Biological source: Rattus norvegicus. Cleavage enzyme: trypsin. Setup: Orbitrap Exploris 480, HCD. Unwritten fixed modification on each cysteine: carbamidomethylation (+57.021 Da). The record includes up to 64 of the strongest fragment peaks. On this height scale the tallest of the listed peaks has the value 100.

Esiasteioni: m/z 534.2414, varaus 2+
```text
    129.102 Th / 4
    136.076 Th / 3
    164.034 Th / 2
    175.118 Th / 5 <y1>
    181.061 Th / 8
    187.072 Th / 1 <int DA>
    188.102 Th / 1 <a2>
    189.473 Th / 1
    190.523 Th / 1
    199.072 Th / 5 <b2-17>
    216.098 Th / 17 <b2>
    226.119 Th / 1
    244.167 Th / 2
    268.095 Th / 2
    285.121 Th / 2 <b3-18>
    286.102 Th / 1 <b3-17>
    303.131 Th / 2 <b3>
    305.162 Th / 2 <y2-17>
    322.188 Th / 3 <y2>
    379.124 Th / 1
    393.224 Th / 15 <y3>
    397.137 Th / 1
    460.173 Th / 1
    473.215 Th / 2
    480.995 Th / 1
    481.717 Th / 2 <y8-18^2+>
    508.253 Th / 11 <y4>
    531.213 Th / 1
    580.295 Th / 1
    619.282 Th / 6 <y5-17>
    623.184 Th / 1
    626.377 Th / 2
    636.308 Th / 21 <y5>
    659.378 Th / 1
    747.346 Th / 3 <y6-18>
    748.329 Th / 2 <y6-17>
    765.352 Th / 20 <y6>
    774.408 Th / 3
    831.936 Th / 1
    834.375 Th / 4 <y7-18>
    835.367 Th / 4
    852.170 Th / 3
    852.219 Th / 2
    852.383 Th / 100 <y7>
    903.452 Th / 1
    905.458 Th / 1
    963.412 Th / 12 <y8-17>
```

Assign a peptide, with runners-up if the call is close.
  SQSEQDAFR | 0.99

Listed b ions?
b2 and b3.

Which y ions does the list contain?
y1, y2, y3, y4, y5, y6 and y7.

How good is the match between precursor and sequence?
m/z calculated: 534.2413. Resulting error: +0.3 ppm.

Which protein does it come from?
Homer protein homolog 1 (Homer1, Q9Z214), residues 327 to 335.